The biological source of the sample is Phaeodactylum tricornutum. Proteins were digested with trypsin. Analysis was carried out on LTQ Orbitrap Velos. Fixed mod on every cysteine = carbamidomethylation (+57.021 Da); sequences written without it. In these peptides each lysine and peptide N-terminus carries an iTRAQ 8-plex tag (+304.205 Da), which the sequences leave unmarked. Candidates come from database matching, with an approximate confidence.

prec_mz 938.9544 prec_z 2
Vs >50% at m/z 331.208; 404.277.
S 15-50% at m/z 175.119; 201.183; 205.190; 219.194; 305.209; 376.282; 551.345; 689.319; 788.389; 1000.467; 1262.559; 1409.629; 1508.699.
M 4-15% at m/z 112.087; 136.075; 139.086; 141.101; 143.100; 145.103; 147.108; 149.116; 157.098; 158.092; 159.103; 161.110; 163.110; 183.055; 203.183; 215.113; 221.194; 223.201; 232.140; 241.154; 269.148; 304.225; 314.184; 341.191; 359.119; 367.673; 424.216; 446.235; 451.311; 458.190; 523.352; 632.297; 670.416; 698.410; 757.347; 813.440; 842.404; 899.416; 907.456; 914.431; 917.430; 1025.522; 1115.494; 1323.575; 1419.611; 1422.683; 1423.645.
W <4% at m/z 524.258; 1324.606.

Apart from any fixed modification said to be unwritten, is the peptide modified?
Yes, it bears oxidation on M5.

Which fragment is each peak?
imm. R-NH3 = 112.087, VG internal = 157.098, y1-NH3+ = 158.092, y1+ = 175.119, y2-NH3+ = 215.113, y2+ = 232.140, intact tag = 305.209, y3-NH3+ = 314.184, y3+ = 331.208, GGED internal = 359.119, a1+ = 376.282, b1+ = 404.277, y4+ = 446.235, a2+ = 523.352, b2+ = 551.345, y6+ = 632.297, a3+ = 670.416, y7+ = 689.319, b3+ = 698.410, y8+ = 788.389, b4+ = 813.440, y9-H2O+ = 899.416, y9+ = 917.430, y10-CH4SO+ = 1000.467, b6-CH4SO+ = 1025.522, y11-CH4SO+ = 1115.494, y12-CH4SO+ = 1262.559, y13-CH4SO+ = 1409.629

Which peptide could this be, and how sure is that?
VFFDM(ox)EVGGEDVGR
P(correct): 0.99
Other contenders: none in contention

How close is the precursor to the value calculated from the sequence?
The m/z calculates to 938.9563, so the error is -2.0 ppm.

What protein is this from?
Peptidyl-prolyl cis-trans isomerase (PHATRDRAFT_34933, B7FX39), residues 6 to 19.

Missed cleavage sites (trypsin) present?
Missed sites: 0.

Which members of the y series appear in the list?
y1, y2, y3, y4, y6, y7, y8 and y9.